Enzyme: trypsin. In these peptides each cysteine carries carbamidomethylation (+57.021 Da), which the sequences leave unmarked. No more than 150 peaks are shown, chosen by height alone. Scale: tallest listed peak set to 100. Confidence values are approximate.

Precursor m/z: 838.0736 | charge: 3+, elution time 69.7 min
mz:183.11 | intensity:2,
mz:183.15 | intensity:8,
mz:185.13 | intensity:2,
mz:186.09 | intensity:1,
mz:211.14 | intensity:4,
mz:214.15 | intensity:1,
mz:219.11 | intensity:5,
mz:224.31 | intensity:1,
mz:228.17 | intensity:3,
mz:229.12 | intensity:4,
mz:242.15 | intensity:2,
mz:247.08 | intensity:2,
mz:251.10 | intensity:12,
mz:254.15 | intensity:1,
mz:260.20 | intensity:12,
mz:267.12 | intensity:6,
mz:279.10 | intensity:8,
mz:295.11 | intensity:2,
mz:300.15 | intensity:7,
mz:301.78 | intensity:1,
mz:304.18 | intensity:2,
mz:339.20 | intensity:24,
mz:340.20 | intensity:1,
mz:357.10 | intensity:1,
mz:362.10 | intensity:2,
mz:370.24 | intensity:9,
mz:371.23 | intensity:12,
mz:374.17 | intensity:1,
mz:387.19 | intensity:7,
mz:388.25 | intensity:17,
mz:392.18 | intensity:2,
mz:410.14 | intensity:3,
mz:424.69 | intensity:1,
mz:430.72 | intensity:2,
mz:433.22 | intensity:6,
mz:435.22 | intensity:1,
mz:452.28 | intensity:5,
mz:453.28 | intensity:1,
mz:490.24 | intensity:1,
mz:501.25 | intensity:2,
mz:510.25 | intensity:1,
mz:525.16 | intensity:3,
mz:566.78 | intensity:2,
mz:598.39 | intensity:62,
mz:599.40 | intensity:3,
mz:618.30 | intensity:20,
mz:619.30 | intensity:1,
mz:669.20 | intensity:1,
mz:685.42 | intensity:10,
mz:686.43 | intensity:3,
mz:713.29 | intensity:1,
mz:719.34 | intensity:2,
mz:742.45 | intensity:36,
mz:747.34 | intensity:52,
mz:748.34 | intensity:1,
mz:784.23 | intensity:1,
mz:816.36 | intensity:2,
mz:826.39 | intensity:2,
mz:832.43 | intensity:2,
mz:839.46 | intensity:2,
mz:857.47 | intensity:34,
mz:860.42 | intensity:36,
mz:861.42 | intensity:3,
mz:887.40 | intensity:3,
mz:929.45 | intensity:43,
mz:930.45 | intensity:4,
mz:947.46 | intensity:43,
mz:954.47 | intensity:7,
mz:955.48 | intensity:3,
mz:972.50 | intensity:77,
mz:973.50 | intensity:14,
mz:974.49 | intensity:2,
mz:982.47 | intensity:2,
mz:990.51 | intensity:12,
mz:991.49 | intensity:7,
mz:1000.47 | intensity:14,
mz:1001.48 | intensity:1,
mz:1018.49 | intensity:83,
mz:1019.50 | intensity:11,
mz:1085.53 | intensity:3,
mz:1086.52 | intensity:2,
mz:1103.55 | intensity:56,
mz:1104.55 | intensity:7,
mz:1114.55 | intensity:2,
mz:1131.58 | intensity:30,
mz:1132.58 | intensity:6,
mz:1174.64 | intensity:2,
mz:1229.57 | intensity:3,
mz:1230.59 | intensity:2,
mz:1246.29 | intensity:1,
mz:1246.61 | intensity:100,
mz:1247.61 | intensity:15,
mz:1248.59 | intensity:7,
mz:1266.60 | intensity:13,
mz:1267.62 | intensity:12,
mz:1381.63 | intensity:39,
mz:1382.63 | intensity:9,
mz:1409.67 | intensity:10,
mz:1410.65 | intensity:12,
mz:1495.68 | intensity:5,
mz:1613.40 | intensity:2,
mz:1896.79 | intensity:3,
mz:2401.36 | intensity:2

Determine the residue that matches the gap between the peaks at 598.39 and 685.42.
The spacing comes out at 87.03. That corresponds to serine (S), residue mass 87.03.

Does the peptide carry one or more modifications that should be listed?
No, none to report.

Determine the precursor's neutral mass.
Subtract 1.00728 from the m/z and multiply the result by 3: 2511.199 Da.

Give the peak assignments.
m/z 183.15: internal PI-CO
m/z 185.13: internal AI
m/z 186.09: internal GQ
m/z 211.14: internal PI
m/z 214.15: internal IQ-CO
m/z 229.12: internal ID
m/z 242.15: internal IQ
m/z 247.08: internal MD
m/z 251.10: internal DY-CO
m/z 260.20: y2
m/z 267.12: internal YM-CO
m/z 279.10: internal DY
m/z 295.11: internal YM
m/z 300.15: internal AID
m/z 304.18: b2
m/z 339.20: internal PIQ
m/z 340.20: internal PIQ isotope
m/z 362.10: internal MDD
m/z 370.24: y3-H2O
m/z 371.23: y3-NH3
m/z 374.17: b6^2+
m/z 387.19: internal SAID
m/z 388.25: y3
m/z 392.18: internal IDY
m/z 410.14: internal DYM
m/z 430.72: b7^2+
m/z 433.22: b3
m/z 452.28: internal PIQL
m/z 453.28: internal PIQL isotope
m/z 490.24: b4
m/z 525.16: internal DYMD
m/z 598.39: y5
m/z 599.40: y5 isotope
m/z 618.30: b5
m/z 619.30: b5 isotope
m/z 685.42: y6
m/z 719.34: a6
m/z 742.45: y7
m/z 747.34: b6
m/z 748.34: b6 isotope
m/z 832.43: a7
m/z 857.47: y8
m/z 860.42: b7
m/z 861.42: b7 isotope
m/z 929.45: b8-H2O
m/z 930.45: b8-H2O isotope
m/z 947.46: b8
m/z 972.50: y9
m/z 973.50: y9 isotope
m/z 1000.47: b9-H2O
m/z 1001.48: b9-H2O isotope
m/z 1018.49: b9
m/z 1019.50: b9 isotope
m/z 1085.53: y10-H2O
m/z 1086.52: y10-NH3
m/z 1103.55: y10
m/z 1104.55: y10 isotope
m/z 1114.55: b10-NH3
m/z 1131.58: b10
m/z 1132.58: b10 isotope
m/z 1229.57: b11-NH3
m/z 1246.61: b11
m/z 1247.61: b11 isotope
m/z 1248.59: y11-H2O
m/z 1266.60: y11
m/z 1381.63: y12
m/z 1382.63: y12 isotope
m/z 1409.67: b12
m/z 1896.79: b17-H2O

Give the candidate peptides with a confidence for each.
RFEGQELSAIDYMDDGSPIQLK
Confidence: almost certain

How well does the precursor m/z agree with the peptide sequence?
Against the calculated m/z of 838.0723, the error is +1.5 ppm.

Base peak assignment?
The peak at m/z 1246.61 is assigned to b11, which represents the first 11 residues (RFEGQELSAID), charge 1+.

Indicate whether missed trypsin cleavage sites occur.
1 altogether: after R1.